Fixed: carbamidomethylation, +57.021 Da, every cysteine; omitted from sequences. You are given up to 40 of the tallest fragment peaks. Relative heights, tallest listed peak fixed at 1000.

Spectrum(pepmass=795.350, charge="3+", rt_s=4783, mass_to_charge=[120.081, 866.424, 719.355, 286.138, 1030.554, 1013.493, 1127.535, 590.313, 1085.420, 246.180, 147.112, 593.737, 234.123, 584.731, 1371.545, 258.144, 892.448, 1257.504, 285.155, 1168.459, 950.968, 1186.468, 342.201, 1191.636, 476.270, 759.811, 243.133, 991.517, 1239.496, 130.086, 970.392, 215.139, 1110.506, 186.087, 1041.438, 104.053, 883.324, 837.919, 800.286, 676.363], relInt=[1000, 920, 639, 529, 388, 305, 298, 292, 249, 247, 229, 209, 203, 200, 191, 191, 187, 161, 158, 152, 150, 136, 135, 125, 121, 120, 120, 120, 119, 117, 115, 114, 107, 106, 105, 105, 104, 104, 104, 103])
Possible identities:
* DGLMATHDEDTANFFENTEVK (very high)
Matched intensity: 77%; Bond coverage: 12 of 20; Neutral mass: 2383.028 Da
Ions assigned:
* 120.081 = imm(F)
* 866.424 = y(7)
* 719.355 = y(6)
* 286.138 = b(3)
* 1013.493 = y(8)
* 1127.535 = y(9)
* 590.313 = y(5)
* 1085.420 = b(10)
* 246.180 = y(2)
* 147.112 = y(1)
* 593.737 = b(11)^2
* 584.731 = b(11)-H2O^2
* 1371.545 = b(13)
* 258.144 = a(3)
* 1257.504 = b(12)
* 1168.459 = b(11)-H2O
* 1186.468 = b(11)
* 476.270 = y(4)
* 759.811 = b(14)^2
* 1239.496 = b(12)-H2O
* 130.086 = y(1)-NH3
* 970.392 = b(9)
* 1110.506 = y(9)-NH3
* 186.087 = internal AN
* 1041.438 = y(18)-NH3^2
* 104.053 = imm(M)

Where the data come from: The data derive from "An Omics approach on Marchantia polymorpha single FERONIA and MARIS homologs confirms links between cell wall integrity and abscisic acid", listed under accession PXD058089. The biological material was derived from Marchantia polymorpha. Experimental condition: run type: fraction series; material: thallus with rhizoids; pooled conditions: Tak-1, Tak-2, Mpfer-1, Mpmri-1; extract: strong cation exchange fractionation; fraction: SCX fraction 5. Digestion: trypsin. Measured on Q Exactive Plus (HCD).